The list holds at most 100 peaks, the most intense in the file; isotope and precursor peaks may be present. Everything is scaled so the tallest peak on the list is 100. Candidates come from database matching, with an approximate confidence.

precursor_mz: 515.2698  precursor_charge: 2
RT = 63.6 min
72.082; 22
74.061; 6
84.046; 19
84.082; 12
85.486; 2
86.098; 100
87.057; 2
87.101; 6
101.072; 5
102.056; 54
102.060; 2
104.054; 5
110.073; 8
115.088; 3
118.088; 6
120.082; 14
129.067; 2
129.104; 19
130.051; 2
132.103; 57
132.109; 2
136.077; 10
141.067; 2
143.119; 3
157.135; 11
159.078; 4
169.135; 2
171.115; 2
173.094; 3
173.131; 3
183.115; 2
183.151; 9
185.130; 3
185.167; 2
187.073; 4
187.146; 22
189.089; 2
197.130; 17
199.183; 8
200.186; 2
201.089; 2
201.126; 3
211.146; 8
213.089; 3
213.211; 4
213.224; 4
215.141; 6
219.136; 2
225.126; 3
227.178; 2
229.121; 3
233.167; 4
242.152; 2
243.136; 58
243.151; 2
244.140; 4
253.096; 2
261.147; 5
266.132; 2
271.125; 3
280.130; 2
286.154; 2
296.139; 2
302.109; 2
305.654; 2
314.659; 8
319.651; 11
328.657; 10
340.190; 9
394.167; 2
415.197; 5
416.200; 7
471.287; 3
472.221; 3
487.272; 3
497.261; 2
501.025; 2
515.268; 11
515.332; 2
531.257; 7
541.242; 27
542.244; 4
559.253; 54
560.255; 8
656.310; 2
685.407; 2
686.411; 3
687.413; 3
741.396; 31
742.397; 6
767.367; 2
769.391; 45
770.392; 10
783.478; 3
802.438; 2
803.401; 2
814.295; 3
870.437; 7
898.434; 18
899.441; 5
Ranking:
1. REEGSPLEL - very strong
Chemical formula: C43H72N12O17
Error: +10.9 ppm
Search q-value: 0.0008
Organism: Homo sapiens
Labelled peaks: 84.046 (immonium E-H2O); 86.098 (immonium L/I); 87.101 (immonium L/I M+1); 102.056 (immonium E); 132.103 (y1); 159.078 (int(EG-CO)); 183.151 (int(PL-CO)); 187.073 (int(EG)); 211.146 (int(PL)); 243.136 (y2-H2O); 244.140 (y2-H2O M+1); 261.147 (y2); 271.125 (b5-H2O^2); 280.130 (b5^2); 286.154 (b2); 319.651 (b6-H2O^2); 328.657 (b6^2); 340.190 (int(PLE)); 415.197 (b3); 471.287 (y4); 472.221 (b4); 515.268 (precursor^2); 531.257 (a5); 541.242 (b5-H2O); 542.244 (b5-H2O M+1); 559.253 (b5); 560.255 (b5 M+1); 656.310 (b6); 741.396 (a7); 742.397 (a7 M+1); 769.391 (b7); 770.392 (b7 M+1); 870.437 (a8); 898.434 (b8); 899.441 (b8 M+1)

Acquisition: The sample comes from Homo sapiens. The sample: strain: HAP1; material: cultured cells; extract: HLA class I immunopeptides (W6/32 immunoprecipitation). A protease was not used on the sample before the peptides were measured. Spectra were recorded on Q Exactive HF using HCD fragmentation.